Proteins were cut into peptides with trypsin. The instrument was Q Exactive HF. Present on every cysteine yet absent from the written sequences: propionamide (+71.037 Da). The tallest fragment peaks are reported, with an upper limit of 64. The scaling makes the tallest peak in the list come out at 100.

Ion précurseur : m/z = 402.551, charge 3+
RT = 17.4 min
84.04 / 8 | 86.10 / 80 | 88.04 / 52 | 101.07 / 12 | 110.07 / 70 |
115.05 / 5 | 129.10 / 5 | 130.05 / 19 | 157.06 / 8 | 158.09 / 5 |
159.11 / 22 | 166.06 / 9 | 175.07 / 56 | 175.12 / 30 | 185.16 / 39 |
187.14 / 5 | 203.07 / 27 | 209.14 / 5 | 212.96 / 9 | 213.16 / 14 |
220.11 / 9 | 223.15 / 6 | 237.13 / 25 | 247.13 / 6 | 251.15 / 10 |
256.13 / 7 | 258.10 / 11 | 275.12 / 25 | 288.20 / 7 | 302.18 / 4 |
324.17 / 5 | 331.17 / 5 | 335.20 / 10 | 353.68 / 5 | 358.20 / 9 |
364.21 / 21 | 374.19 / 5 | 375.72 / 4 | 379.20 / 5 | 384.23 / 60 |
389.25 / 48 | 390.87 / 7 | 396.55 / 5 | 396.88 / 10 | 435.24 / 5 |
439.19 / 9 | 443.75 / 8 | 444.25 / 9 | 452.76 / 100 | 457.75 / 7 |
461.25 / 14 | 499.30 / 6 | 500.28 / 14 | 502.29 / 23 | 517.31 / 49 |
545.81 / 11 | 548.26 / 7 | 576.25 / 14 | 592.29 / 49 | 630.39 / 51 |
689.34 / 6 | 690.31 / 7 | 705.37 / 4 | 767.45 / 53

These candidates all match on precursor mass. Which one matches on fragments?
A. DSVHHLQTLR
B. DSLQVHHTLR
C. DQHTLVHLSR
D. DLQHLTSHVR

A

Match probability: 99%
Ion assignments:
- y1 +R, 175.12
- y2 +L, 288.20
- y3 +T, 389.25
- y4 +Q, 517.31
- y5 +L, 630.39
- y6 +H, 767.45
- y6++, 384.23
- y7++ +H, 452.76
- y7+++, 302.18
- y8++ +V, 502.29
- y8+++, 335.20
- y9++ +S, 545.81
- y9+++, 364.21
- b2 +DS, 203.07
- b4 +VH, 439.19
- b5 +H, 576.25
- b6 +L, 689.34
- y1-NH3, 158.09
- y4-H2O, 499.30
- y4-NH3, 500.28
- y6-NH3++, 375.72
- y7-H2O++, 443.75
- y7-NH3++, 444.25
- a1, 88.04
- a2, 175.07
- a5, 548.26
- precursor-H2O+++, 396.55
- precursor-NH3+++, 396.88
- internal VH-CO, 209.14
- internal HL-CO, 223.15
- internal VH, 237.13
- internal HH-CO, 247.13
- internal HL, 251.15
- internal HH, 275.12
- internal SVH, 324.17
- internal VHH, 374.19
- Imm-Q-NH3, 84.04
- Imm-L/I, 86.10
- Imm-Q, 101.07
- Imm-H, 110.07